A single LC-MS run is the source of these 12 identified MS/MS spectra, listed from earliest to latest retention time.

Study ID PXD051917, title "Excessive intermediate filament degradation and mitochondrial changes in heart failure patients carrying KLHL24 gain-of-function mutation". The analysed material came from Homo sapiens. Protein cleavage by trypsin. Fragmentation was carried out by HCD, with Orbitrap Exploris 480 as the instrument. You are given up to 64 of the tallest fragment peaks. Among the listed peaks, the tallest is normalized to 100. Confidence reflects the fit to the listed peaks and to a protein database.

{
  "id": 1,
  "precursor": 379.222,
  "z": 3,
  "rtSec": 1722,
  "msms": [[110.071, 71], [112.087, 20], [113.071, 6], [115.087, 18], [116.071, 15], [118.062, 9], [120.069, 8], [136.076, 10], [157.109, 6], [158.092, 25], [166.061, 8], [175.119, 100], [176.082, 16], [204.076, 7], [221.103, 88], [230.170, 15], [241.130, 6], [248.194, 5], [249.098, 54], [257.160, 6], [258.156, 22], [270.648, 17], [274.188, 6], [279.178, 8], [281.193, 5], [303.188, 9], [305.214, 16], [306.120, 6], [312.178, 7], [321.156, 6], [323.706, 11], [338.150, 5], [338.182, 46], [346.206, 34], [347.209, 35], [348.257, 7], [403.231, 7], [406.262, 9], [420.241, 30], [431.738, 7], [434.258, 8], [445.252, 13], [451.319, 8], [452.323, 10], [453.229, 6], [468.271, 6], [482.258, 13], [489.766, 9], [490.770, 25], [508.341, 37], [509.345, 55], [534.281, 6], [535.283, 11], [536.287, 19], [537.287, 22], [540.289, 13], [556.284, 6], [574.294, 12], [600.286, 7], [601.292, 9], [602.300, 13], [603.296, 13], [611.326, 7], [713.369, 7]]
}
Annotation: 175.12: y1 | 274.19: y2 | 445.25: y4 | 574.29: y5 | 406.26: b1 | 346.21: b3^2+ | 431.74: b5^2+ | 157.11: y1-H2O | 158.09: y1-NH3 | 257.16: y2-NH3 | 556.28: y5-H2O | 713.37: y6-NH3 | 112.09: immonium R-NH3 | 305.21: tag ion
Matches: {"[TMTpro]-TREGNVR": "95%"}
Modified residues: a TMTpro tag on the N-terminus
Formula: C40[13C]7H83N15[15N]2O15
Cleavages seen: 5 of 6
Neutral mass: 1134.644 Da
Stretches of unproven order: G4-N5

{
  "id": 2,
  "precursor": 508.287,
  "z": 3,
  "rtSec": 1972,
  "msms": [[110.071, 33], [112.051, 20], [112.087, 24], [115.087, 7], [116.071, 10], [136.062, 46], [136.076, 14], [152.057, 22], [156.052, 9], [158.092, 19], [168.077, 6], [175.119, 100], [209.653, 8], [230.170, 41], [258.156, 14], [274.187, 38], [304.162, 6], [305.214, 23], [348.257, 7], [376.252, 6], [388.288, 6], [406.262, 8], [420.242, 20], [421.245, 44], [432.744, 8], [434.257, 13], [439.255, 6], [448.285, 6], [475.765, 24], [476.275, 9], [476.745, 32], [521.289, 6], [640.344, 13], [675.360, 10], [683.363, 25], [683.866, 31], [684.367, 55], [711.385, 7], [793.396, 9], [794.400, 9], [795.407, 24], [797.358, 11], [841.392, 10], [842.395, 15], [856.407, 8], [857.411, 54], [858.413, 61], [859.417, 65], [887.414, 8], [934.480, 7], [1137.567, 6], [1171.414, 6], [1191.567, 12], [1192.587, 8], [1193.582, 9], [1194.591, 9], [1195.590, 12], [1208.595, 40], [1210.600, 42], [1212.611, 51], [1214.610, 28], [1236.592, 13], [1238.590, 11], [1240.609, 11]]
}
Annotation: 175.12: y1 | 304.16: y2 | 434.26: b1 | 521.29: b2 | 158.09: y1-NH3 | 640.34: b3-H2O | 406.26: a1 | 110.07: immonium H | 112.09: immonium R-NH3 | 305.21: tag ion
Matches: {"[TMTpro]-ESHEK[TMTpro]ER": "90%"}
Modified residues: a TMTpro tag on the N-terminus and a TMTpro tag on K5
Formula: C52[13C]14H109N15[15N]4O21
Cleavages seen: 4 of 6
Taxon: Homo sapiens
Neutral mass: 1521.839 Da
Stretches of unproven order: H3-K5

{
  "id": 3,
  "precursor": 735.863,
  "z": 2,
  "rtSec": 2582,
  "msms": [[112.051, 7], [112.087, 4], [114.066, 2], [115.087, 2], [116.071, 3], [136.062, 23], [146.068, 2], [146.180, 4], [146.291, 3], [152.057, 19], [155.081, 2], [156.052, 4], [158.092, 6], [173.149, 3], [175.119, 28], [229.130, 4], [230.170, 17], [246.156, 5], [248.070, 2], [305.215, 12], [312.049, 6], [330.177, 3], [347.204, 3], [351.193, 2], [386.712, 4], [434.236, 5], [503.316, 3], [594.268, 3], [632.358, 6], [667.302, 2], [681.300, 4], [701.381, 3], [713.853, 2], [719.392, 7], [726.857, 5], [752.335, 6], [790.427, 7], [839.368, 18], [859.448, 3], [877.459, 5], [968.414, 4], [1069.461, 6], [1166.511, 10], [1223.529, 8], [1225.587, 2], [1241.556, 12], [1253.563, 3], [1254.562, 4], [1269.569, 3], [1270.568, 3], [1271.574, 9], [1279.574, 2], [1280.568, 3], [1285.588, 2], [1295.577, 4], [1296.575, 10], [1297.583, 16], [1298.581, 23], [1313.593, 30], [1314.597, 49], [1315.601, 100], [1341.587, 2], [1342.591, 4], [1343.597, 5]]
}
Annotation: 175.12: y1 | 246.16: y2 | 347.20: y3 | 434.24: y4 | 594.27: y5 | 681.30: y6 | 752.34: y7 | 839.37: y8 | 968.41: y9 | 1069.46: y10 | 503.32: b2 | 632.36: b3 | 719.39: b4 | 790.43: b5 | 877.46: b6 | 158.09: y1-NH3 | 229.13: y2-NH3 | 330.18: y3-NH3 | 701.38: b4-H2O | 859.45: b6-H2O | 726.86: p-H2O^2+ | 112.09: immonium R-NH3 | 305.22: tag ion
Matches: {"[TMTpro]-PTESASC[Carbamidomethyl]STAR": "99%"}
Modified residues: a TMTpro tag on the N-terminus and carbamidomethylation on C7
Formula: C52[13C]7H100N16[15N]2O23S
Cleavages seen: 10 of 10
Taxon: Homo sapiens
Neutral mass: 1469.711 Da
Stretches of unproven order: none

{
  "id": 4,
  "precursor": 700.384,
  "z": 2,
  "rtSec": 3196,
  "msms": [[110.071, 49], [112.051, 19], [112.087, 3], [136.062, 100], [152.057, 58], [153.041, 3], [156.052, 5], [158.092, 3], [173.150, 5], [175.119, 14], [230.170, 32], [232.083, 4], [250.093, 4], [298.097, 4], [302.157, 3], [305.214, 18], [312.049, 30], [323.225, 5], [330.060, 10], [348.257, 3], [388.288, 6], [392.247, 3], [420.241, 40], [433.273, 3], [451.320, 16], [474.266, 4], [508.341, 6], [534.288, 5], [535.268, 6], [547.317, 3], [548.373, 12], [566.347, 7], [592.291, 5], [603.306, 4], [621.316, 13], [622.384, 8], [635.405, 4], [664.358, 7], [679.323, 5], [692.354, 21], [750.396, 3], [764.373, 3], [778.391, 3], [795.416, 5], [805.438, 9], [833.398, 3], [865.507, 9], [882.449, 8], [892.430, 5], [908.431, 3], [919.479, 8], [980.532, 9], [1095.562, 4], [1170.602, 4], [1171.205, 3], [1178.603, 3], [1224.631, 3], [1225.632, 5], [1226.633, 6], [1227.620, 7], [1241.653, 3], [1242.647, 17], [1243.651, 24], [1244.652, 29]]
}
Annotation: 175.12: y1 | 474.27: y4 | 603.31: y5 | 302.16: y5^2+ | 433.27: b1 | 547.32: b2 | 1225.63: b8 | 158.09: y1-NH3 | 110.07: immonium H | 112.09: immonium R-NH3 | 305.21: tag ion | 1226.63: b8 13C
Matches: {"[TMTpro]-QNLHEIGER": "90%"}
Modified residues: a TMTpro tag on the N-terminus
Formula: C53[13C]7H99N17[15N]2O19
Cleavages seen: 5 of 8
Taxon: Homo sapiens
Neutral mass: 1398.753 Da
Stretches of unproven order: L3-H4, I6-E8

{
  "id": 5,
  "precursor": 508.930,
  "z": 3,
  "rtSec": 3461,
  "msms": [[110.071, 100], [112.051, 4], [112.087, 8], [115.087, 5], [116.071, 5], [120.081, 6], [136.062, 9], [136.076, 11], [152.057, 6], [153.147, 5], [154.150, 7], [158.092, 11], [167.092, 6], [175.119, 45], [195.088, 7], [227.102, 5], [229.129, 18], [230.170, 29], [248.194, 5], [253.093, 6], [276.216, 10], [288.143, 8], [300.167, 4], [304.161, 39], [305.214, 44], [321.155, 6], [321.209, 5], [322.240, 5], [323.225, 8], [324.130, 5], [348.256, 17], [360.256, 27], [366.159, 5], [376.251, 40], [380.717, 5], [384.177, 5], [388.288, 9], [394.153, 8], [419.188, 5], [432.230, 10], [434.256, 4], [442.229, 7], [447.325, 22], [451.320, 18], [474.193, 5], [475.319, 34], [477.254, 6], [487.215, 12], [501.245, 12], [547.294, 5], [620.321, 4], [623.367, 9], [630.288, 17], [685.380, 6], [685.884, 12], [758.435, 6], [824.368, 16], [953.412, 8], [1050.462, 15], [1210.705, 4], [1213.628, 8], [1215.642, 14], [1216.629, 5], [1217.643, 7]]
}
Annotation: 175.12: y1 | 501.25: y3 | 630.29: y4 | 384.18: y5^2+ | 824.37: y6 | 953.41: y7 | 1050.46: y8 | 376.25: b1 | 475.32: b2 | 758.44: b5 | 158.09: y1-NH3 | 321.16: y2-NH3 | 348.26: a1 | 447.33: a2 | 167.09: internal-GH-CO | 195.09: internal-GH | 227.10: internal-PE | 324.13: internal-EGH | 110.07: immonium H | 112.09: immonium R-NH3 | 136.08: immonium Y | 305.21: tag ion
Matches: {"[TMTpro]-AVPEGHEYYR": "99%"}
Modified residues: a TMTpro tag on the N-terminus
Formula: C63[13C]7H102N16[15N]2O20
Cleavages seen: 8 of 9
Taxon: Homo sapiens
Neutral mass: 1523.768 Da
Stretches of unproven order: none

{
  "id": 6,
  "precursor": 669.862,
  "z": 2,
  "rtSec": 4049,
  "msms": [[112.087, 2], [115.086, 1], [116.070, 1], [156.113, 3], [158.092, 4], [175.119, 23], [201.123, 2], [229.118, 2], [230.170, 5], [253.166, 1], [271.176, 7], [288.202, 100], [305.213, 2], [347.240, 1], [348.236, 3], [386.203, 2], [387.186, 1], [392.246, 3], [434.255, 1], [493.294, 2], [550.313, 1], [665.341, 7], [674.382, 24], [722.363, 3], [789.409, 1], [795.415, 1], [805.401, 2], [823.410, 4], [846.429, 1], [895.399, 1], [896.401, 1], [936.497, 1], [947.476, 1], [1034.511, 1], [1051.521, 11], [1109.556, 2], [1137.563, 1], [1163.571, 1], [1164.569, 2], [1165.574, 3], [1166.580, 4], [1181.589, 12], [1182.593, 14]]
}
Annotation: 175.12: y1 | 288.20: y2 | 674.38: y6 | 789.41: y7 | 846.43: y8 | 947.48: y9 | 392.25: b1 | 493.29: b2 | 550.31: b3 | 665.34: b4 | 722.36: b5 | 823.41: b6 | 936.50: b7 | 1051.52: b8 | 158.09: y1-NH3 | 271.18: y2-NH3 | 386.20: y3-NH3 | 805.40: b6-H2O | 795.42: a6 | 201.12: internal-LD-CO | 229.12: internal-LD | 387.19: internal-DGTL | 112.09: immonium R-NH3 | 305.21: tag ion
Matches: {"[TMTpro]-STGDGTLDIR": "99%"}
Modified residues: a TMTpro tag on the N-terminus
Formula: C49[13C]7H96N14[15N]2O21
Cleavages seen: 9 of 9
Taxon: Homo sapiens
Neutral mass: 1337.709 Da
Stretches of unproven order: none

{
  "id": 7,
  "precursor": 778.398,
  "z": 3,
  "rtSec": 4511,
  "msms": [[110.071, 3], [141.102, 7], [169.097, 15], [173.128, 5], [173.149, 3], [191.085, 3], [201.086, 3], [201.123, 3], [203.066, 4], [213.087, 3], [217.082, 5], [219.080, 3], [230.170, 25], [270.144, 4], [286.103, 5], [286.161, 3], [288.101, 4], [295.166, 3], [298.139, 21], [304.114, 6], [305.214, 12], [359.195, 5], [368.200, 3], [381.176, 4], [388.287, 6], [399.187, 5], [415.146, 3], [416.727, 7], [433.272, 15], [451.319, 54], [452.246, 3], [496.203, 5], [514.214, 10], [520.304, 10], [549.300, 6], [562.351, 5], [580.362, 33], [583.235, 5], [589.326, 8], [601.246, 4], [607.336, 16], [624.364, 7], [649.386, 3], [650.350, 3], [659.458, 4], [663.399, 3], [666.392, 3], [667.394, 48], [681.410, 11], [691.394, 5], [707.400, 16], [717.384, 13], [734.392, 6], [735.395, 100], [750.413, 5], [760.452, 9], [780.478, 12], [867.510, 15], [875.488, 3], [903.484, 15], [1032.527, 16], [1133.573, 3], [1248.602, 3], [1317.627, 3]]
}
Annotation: 451.32: y1 | 580.36: y2 | 667.39: y3 | 780.48: y4 | 867.51: y5 | 433.27: b1 | 520.30: b2 | 607.34: b3 | 735.40: b4 | 903.48: b6 | 1032.53: b7 | 1133.57: b8 | 1248.60: b9 | 562.35: y2-H2O | 649.39: y3-H2O | 589.33: b3-H2O | 717.38: b4-H2O | 1317.63: b10-H2O | 707.40: a4 | 875.49: a6 | 141.10: internal-PA-CO | 169.10: internal-PA | 173.13: internal-SL-CO | 191.09: internal-SM-CO | 201.09: internal-AE | 201.12: internal-SL | 203.07: internal-DS | 217.08: internal-TD | 219.08: internal-SM | 286.10: internal-TDS-H2O | 298.14: internal-PAE | 304.11: internal-TDS | 399.19: internal-PAET | 514.21: internal-PAETD | 601.25: internal-PAETDS | 305.21: tag ion
Matches: {"[TMTpro]-QSSQPAETDSMSLSEK[TMTpro]": "99%"}
Modified residues: a TMTpro tag on the N-terminus and a TMTpro tag on K16
Formula: C84[13C]14H163N21[15N]4O37S
Cleavages seen: 13 of 15
Taxon: Homo sapiens
Neutral mass: 2332.172 Da
Stretches of unproven order: P5-A6, S10-M11

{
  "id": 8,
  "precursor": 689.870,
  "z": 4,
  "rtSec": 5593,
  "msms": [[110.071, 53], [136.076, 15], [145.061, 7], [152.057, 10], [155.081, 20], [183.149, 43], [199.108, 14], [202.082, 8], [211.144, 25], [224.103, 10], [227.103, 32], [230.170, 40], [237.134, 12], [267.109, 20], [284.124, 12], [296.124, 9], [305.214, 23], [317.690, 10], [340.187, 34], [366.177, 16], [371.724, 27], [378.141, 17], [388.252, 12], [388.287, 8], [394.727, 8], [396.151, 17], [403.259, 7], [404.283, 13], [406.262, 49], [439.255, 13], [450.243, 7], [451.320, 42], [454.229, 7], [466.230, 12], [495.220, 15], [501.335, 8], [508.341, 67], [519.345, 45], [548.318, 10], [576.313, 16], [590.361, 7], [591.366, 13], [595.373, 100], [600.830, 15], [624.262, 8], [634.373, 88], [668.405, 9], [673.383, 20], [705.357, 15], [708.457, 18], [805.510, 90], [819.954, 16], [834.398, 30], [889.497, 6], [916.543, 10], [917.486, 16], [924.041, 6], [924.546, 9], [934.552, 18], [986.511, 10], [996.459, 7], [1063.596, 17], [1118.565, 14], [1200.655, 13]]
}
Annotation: 451.32: y1 | 508.34: y2 | 595.37: y3 | 708.46: y4 | 805.51: y5 | 403.26: y5^2+ | 934.55: y6 | 1063.60: y7 | 1200.66: y8 | 600.83: y8^2+ | 819.95: y12^2+ | 406.26: b1 | 519.35: b2 | 634.37: b3 | 917.49: b6 | 1118.57: b8 | 916.54: y6-H2O | 501.34: b2-H2O | 673.38: b4-H2O | 986.51: b7-H2O | 889.50: a6 | 145.06: internal-SG | 155.08: internal-GP | 183.15: internal-PL-CO | 199.11: internal-PE-CO | 202.08: internal-SN | 211.14: internal-PL | 227.10: internal-PE | 237.13: internal-VH | 267.11: internal-HE | 284.12: internal-GPE | 340.19: internal-PLE | 366.18: internal-EVH | 378.14: internal-HEE-H2O | 396.15: internal-HEE | 439.26: internal-PLEV | 454.23: internal-NPLE | 495.22: internal-EVHE | 576.31: internal-PLEVH | 705.36: internal-PLEVHE | 110.07: immonium H | 305.21: tag ion
Matches: {"[TMTpro]-TLDGPESNPLEVHEEPLSGK[TMTpro]": "99%"}
Modified residues: a TMTpro tag on the N-terminus and a TMTpro tag on K20
Formula: C108[13C]14H196N26[15N]4O41
Cleavages seen: 13 of 19
Taxon: Homo sapiens
Neutral mass: 2755.451 Da
Stretches of unproven order: G4-E6, S7-N8, P9-V12

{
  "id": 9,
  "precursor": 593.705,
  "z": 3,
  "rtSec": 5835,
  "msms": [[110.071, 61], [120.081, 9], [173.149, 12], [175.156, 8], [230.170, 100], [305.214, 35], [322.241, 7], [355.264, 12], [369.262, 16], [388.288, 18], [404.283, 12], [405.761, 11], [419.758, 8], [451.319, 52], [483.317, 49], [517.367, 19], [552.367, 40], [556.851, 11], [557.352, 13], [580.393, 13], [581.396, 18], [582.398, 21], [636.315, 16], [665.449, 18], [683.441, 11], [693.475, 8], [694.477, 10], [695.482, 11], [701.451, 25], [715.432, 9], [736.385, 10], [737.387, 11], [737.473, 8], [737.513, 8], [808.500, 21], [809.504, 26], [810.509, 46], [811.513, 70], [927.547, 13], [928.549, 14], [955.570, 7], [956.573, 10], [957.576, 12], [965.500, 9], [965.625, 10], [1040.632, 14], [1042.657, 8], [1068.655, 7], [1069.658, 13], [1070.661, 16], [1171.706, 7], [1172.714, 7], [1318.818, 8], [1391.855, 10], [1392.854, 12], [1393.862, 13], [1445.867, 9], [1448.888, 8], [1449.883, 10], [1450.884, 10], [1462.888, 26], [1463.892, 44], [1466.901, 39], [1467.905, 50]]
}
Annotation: 451.32: y1 | 715.43: y3 | 404.28: b1 | 517.37: b2 | 701.45: b4 | 419.76: b5^2+ | 810.51: y4-H2O | 683.44: b4-H2O | 110.07: immonium H | 305.21: tag ion
Matches: {"[TMTpro]-VLPSHLITYK[TMTpro]": "95%"}
Modified residues: a TMTpro tag on the N-terminus and a TMTpro tag on K10
Formula: C72[13C]14H141N15[15N]4O20
Cleavages seen: 6 of 9
Taxon: Homo sapiens
Neutral mass: 1778.093 Da
Stretches of unproven order: P3-S4, T8-Y9
Looks chimeric with: [TMTpro]-K[TMTpro]IDFLTK[TMTpro]/3 at m/z 593.05, with 552.37: y2 | 665.45: y3 | 927.55: y5 | 965.63: b3 | 1040.63: y6

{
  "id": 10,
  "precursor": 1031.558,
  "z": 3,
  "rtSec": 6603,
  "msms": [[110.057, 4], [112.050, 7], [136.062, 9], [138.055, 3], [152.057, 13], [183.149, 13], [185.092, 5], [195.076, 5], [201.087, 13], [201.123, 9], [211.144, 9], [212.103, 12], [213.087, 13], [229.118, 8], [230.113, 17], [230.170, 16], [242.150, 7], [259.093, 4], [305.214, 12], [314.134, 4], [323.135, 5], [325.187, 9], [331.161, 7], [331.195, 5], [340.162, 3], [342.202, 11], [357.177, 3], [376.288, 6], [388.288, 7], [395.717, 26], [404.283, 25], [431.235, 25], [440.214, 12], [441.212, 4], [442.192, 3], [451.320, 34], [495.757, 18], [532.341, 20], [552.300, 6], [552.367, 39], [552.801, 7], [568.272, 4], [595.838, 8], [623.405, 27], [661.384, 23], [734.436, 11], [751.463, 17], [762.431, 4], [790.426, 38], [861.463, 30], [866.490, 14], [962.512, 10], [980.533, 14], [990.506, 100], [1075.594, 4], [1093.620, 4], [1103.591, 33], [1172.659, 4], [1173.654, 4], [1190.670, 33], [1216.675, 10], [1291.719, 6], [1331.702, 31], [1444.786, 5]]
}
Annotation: 451.32: y1 | 552.37: y2 | 623.41: y3 | 751.46: y4 | 866.49: y5 | 980.53: y6 | 1093.62: y7 | 1190.67: y8 | 595.84: y8^2+ | 1291.72: y9 | 404.28: b1 | 532.34: b2 | 661.38: b3 | 790.43: b4 | 861.46: b5 | 990.51: b6 | 1103.59: b7 | 1216.68: b8 | 1331.70: b9 | 1444.79: b10 | 734.44: y4-NH3 | 1172.66: y8-H2O | 1173.65: y8-NH3 | 376.29: a1 | 762.43: a4 | 962.51: a6 | 1075.59: a7 | 183.15: internal-PL-CO | 201.09: internal-EA | 201.12: internal-LD-CO | 211.14: internal-PL | 212.10: internal-QT-H2O | 229.12: internal-LD | 230.11: internal-QT | 242.15: internal-IQ | 259.09: internal-EE | 325.19: internal-PLN | 331.16: internal-TQT | 342.20: internal-ILD | 357.18: internal-DIQ | 440.21: internal-PLND | 568.27: internal-PLNDQ | 305.21: tag ion
Matches: {"[TMTpro]-VQEEAEILDIQTQTPLNDQATK[TMTpro]": "99%"}
Modified residues: a TMTpro tag on the N-terminus and a TMTpro tag on K22
Formula: C121[13C]14H224N30[15N]4O47
Cleavages seen: 19 of 21
Taxon: Homo sapiens
Neutral mass: 3091.652 Da
Stretches of unproven order: Q11-Q13

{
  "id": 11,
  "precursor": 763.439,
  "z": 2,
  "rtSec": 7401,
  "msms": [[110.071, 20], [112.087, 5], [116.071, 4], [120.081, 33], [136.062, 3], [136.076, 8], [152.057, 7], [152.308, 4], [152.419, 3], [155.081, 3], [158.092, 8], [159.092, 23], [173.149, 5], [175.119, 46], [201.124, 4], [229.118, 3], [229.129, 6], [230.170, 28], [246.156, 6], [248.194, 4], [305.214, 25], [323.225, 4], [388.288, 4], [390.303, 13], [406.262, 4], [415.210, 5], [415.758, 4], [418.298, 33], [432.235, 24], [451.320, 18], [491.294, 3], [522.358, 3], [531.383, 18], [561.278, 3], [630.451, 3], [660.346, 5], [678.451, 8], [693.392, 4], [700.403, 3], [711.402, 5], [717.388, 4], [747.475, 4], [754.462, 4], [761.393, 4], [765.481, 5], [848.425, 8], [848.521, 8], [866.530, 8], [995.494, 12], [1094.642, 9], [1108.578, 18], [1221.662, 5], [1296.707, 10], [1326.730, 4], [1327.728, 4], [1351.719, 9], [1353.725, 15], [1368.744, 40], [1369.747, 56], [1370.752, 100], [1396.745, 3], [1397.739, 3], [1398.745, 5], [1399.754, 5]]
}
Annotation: 175.12: y1 | 246.16: y2 | 432.24: y3 | 561.28: y4 | 660.35: y5 | 761.39: y6 | 848.43: y7 | 995.49: y8 | 1108.58: y9 | 418.30: b1 | 531.38: b2 | 678.45: b3 | 765.48: b4 | 866.53: b5 | 1094.64: b7 | 158.09: y1-NH3 | 229.13: y2-NH3 | 415.21: y3-NH3 | 747.48: b4-H2O | 848.52: b5-H2O | 390.30: a1 | 201.12: internal-TV | 229.12: internal-VE | 112.09: immonium R-NH3 | 120.08: immonium F | 159.09: immonium W | 305.21: tag ion
Matches: {"[TMTpro]-LLFSTVEWAR": "99%"}
Modified residues: a TMTpro tag on the N-terminus
Formula: C66[13C]7H113N15[15N]2O18
Cleavages seen: 9 of 9
Taxon: Homo sapiens
Neutral mass: 1524.863 Da
Stretches of unproven order: none

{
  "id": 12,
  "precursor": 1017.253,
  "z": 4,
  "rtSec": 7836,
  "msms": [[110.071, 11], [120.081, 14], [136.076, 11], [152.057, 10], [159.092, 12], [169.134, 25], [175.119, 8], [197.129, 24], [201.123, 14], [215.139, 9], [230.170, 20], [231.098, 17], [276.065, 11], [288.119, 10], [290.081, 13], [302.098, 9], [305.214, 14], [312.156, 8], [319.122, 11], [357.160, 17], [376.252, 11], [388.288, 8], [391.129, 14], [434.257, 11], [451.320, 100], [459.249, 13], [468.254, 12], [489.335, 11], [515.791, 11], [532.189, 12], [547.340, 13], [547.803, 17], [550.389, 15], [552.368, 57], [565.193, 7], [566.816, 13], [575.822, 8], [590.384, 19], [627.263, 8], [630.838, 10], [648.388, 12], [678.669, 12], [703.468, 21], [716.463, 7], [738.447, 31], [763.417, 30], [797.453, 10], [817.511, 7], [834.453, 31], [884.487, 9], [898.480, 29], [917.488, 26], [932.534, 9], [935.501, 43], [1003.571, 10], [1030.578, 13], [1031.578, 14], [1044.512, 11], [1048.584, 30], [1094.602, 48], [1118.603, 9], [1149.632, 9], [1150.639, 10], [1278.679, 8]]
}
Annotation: 451.32: y1 | 552.37: y2 | 738.45: y3 | 898.48: y4 | 1094.60: y6 | 547.80: y6^2+ | 434.26: b1 | 547.34: b2 | 648.39: b3 | 763.42: b4 | 834.45: b5 | 935.50: b6 | 1048.58: b7 | 1149.63: b8 | 1278.68: b9 | 917.49: b6-H2O | 1030.58: b7-H2O | 169.13: internal-PV-CO | 197.13: internal-PV | 215.14: internal-LT | 231.10: internal-TE | 276.07: internal-C[Carbamidomethyl]D | 288.12: internal-TDA | 290.08: internal-C[Carbamidomethyl]E | 302.10: internal-GED | 357.16: internal-PVC[Carbamidomethyl] | 391.13: internal-C[Carbamidomethyl]ET | 159.09: immonium W | 305.21: tag ion | 1031.58: b7-H2O 13C | 1150.64: b8 13C
Matches: {"[TMTpro]-ELTDATITEGEDLTLVC[Carbamidomethyl]ETSTC[Carbamidomethyl]DIPVC[Carbamidomethyl]WTK[TMTpro]": "90%"}
Modified residues: a TMTpro tag on the N-terminus, carbamidomethylation on C17, carbamidomethylation on C22, carbamidomethylation on C27 and a TMTpro tag on K30
Formula: C161[13C]14H283N37[15N]4O62S3
Cleavages seen: 14 of 29
Taxon: Homo sapiens
Neutral mass: 4064.983 Da
Stretches of unproven order: G10-I24, P25-V26
Looks chimeric with: [TMTpro]-ALTINDADDTDAGTYTVTVENANNLEC[Carbamidomethyl]SSC[Carbamidomethyl]VK[TMTpro]/4 at m/z 1018.24, with 489.34: b2 | 550.39: y2 | 590.38: b3 | 703.47: b4 | 797.45: y4 | 817.51: b5 | 884.49: y5 | 932.53: b6 | 1003.57: b7 | 1044.51: y6 | 1118.60: b8